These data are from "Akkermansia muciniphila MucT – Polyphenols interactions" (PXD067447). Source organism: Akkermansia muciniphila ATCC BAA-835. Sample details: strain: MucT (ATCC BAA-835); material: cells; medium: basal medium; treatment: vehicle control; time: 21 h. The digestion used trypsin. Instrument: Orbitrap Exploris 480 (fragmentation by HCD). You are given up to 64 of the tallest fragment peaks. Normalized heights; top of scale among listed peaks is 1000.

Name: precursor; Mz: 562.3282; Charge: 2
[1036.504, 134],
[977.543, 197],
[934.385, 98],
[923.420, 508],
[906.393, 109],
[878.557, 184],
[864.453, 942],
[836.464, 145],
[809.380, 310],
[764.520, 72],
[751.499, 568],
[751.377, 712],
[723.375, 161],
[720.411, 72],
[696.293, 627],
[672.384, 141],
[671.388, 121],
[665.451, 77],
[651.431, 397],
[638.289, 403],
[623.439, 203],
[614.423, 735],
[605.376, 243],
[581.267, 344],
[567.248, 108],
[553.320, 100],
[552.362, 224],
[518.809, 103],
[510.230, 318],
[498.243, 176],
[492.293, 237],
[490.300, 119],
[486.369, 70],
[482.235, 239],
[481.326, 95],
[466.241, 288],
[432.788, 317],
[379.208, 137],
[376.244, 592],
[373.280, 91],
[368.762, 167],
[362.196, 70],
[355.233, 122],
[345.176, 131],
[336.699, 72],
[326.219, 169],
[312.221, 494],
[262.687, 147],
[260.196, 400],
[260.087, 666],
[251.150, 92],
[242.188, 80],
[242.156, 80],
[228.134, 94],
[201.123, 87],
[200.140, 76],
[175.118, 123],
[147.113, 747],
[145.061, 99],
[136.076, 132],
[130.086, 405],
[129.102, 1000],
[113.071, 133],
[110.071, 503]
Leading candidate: SGDIHGALLLK, probability 99%
Modified residues: none
Elemental formula: C50H86N14O15
Error: +1.9 ppm
Bond coverage: 10 of 10
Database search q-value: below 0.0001
From protein: Lipid-A-disaccharide synthase (Amuc_2052, B2UP91)
Location: 15-25
Taxon: Akkermansia muciniphila
Assigned peaks: {"imm H": 110.071, "y1-H2O": 129.102, "y1-NH3": 130.086, "b2": 145.061, "y1": 147.113, "y2-H2O": 242.188, "internal-IH": 251.150, "b3": 260.087, "y2": 260.196, "internal-GALL": 355.233, "y3": 373.280, "y7++": 376.244, "internal-IHGA": 379.208, "y8++": 432.788, "a5": 482.235, "y4": 486.369, "y9++": 490.300, "b5": 510.230, "y10++": 518.809, "p-H2O++": 553.320, "b6": 567.248, "y6": 614.423, "b7": 638.289, "a8": 723.375, "b8": 751.377, "a9": 836.464, "b9": 864.453, "b10": 977.543}
Likely also present: RKPVAVINIDDAYGR (3+, m/z 562.98): y1 175.118, y4 466.241, b4 481.326, b5 552.362, y5 581.267, b6 651.431, y6 696.293, y7 809.380, b8 878.557, y8 923.420, y9 1036.504